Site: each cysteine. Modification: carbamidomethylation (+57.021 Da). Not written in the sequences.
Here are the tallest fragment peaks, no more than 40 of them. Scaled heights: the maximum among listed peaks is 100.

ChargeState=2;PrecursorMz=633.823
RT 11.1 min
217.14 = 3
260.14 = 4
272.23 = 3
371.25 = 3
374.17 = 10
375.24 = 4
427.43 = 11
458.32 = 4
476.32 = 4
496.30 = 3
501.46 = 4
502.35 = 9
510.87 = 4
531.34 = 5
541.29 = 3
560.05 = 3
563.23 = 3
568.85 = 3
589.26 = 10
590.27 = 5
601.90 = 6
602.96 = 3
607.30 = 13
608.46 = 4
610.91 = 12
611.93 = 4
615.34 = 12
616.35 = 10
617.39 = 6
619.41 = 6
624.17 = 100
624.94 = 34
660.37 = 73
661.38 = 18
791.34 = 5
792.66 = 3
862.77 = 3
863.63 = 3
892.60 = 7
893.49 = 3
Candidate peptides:
#1 VFQTMPPGHPR (confidence 99%)
PTMs: none | Calculated mass: 1265.6339 Da | Intensity explained: 36% | Neutral mass: 1265.631 Da
Fragment annotation:
272.23	y(2)
458.32	b(4)-H2O
476.32	b(4)
510.87	y(9)++
563.23	y(5)
589.26	b(5)-H2O
607.30	b(5)
608.46	b(5) 13C
660.37	y(6)
661.38	y(6) 13C
791.34	y(7)
892.60	y(8)
893.49	y(8) 13C

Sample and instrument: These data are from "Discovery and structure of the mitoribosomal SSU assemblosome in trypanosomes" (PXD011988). Organism(s): Trypanosoma brucei brucei TREU927. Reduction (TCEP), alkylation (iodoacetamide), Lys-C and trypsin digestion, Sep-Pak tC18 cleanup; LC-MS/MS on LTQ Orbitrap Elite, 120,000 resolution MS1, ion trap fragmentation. Experimental condition: strain: TREU927; material: affinity-purified mitoribosomal small subunit assembly intermediate. Digest: trypsin. Spectrometer: LTQ Orbitrap Elite. Fragment m/z values are accurate only to about 0.5.